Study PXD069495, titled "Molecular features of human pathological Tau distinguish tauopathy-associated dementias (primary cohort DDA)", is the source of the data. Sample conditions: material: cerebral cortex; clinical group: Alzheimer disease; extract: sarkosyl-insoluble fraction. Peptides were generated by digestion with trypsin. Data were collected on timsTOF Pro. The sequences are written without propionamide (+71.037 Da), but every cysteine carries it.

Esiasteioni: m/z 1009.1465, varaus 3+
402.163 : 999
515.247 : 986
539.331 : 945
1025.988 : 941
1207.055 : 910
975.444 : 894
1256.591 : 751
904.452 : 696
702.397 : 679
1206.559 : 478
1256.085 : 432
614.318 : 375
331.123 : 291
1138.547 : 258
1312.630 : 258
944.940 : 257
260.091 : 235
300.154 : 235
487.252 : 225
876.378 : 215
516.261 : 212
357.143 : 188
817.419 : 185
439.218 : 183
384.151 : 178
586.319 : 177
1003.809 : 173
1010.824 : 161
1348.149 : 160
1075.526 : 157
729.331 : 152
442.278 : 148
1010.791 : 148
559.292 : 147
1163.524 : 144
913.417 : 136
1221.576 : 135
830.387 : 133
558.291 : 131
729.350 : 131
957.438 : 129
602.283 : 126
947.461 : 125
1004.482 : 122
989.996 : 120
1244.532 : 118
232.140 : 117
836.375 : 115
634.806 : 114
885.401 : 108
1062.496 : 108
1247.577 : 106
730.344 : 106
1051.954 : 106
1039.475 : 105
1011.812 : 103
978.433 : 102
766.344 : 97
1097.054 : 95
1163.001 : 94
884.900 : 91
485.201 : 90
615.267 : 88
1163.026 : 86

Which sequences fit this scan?
SGDAAIVDM(+15.99)VPGKPMCVESFSDYPPLGR, very strong, 99%

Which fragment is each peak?
232.140 → y2
442.278 → y4
539.331 → y5
702.397 → y6
817.419 → y7
904.452 → y8
1138.547 → y10
836.375 → y14++
884.900 → y15++
1025.988 → y18++
1075.526 → y19++
1206.559 → y21++
1256.085 → y22++
1312.630 → y23++
1348.149 → y24++
260.091 → b3
331.123 → b4
402.163 → b5
515.247 → b6
614.318 → b7
729.350 → b8
876.378 → b9
975.444 → b10
830.387 → b16++
1247.577 → y22-NH3++
384.151 → b5-H2O
957.438 → b10-H2O
487.252 → a6
586.319 → a7
885.401 → y15++ M+1
1207.055 → y21++ M+1
1256.591 → y22++ M+1